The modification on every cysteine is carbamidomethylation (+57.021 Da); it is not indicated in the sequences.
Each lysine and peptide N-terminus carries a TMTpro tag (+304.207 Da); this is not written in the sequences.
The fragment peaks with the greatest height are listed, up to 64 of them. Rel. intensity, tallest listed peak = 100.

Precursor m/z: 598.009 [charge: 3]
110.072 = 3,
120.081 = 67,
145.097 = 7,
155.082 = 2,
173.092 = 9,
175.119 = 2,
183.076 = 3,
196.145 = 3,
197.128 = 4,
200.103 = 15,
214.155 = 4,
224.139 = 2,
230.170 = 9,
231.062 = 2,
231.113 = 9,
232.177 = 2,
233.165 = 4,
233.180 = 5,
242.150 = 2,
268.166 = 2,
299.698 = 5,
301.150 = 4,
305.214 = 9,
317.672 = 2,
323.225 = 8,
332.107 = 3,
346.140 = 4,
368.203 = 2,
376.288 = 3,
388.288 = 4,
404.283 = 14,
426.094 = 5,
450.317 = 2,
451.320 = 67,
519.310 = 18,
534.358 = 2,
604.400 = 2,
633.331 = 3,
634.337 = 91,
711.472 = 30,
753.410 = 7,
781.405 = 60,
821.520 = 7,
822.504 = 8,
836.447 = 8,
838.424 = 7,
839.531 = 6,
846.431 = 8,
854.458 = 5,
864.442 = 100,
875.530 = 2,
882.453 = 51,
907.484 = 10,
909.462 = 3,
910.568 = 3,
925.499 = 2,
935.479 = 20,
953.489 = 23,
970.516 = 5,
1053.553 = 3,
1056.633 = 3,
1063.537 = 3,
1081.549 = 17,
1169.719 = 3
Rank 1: VDDFTAQLFK (99%)
Modifications: only the fixed ones | Formula: C71[13C]14H132N14[15N]4O23 | Share of listed intensity explained: 83% | Backbone bonds with an ion: 9 of 9 | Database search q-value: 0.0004 | Source protein: Glutathione synthetase (GSS, A0A9F5IWY5) | Organism: Python bivittatus | Measured neutral mass: 1791.005 Da | Stretches of unproven order: none
Assigned peaks:
120.081: imm F
145.097: internal-TA-CO
155.082: internal-TA-H2O
173.092: internal-TA
200.103: internal-AQ
214.155: internal-QL-CO
231.062: internal-DD
242.150: internal-QL
299.698: y2++
301.150: internal-TAQ
305.214: intact tag
376.288: a1+
404.283: b1+
451.320: y1+
519.310: b2+
634.337: b3+
711.472: y3+
753.410: a4+
781.405: b4+
821.520: y4-H2O+
822.504: y4-NH3+
839.531: y4+
854.458: a5+
864.442: b5-H2O+
882.453: b5+
910.568: y5+
925.499: a6+
935.479: b6-H2O+
953.489: b6+
1053.553: a7+
1063.537: b7-H2O+
1081.549: b7+

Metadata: Organism of origin: Python bivittatus. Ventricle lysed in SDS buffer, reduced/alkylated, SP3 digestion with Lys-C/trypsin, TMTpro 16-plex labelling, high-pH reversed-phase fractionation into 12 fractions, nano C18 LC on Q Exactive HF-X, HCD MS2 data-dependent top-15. Sample details: material: heart ventricle tissue; mixed: pooled feeding timepoints (TMT multiplex). Proteins were digested with trypsin. MS/MS acquired on Q Exactive HF-X. The peak lists were processed by MaxQuant, which moves fragments of known charge to their 1+ m/z.